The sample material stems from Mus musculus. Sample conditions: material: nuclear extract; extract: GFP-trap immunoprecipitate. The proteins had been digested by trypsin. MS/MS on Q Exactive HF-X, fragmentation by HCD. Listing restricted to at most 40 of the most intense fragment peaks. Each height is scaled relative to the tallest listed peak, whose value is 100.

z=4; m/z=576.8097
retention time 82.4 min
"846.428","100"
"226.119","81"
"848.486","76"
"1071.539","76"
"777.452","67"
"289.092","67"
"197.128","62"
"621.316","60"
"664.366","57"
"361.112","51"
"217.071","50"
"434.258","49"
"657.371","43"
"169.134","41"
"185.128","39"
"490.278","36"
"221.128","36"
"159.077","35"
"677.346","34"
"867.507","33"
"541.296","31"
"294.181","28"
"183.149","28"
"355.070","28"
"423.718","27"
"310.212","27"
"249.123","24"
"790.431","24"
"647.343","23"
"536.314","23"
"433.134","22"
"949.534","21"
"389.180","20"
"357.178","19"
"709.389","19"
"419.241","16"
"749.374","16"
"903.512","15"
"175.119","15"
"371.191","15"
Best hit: ALLQDPASQPVLPQPQMAFPR (0.99)
PTMs: none; Elemental formula: C104H166N28O29S; Theoretical neutral mass: 2303.2096 Da; Mass error: +0.0 ppm; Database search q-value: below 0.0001; Protein match: Mitotic deacetylase associated SANT domain protein (Mideas, E9Q2I4); Residues: 319-339; Observed mass: 2303.210 Da; Order taken from the database: A1-L2, L3-D5, P6-A7, S8-L12, P13-Q14, F19-P20
Fragment matches: {"846.428": "y(7)+", "1071.539": "y(9)+", "621.316": "y(5)+", "185.128": "b(2)+", "490.278": "y(4)+", "541.296": "b(5)+", "423.718": "y(7)++", "310.212": "int PVL", "357.178": "int LQD", "709.389": "b(7)+", "419.241": "y(3)+", "749.374": "y(6)+", "175.119": "y(1)+"}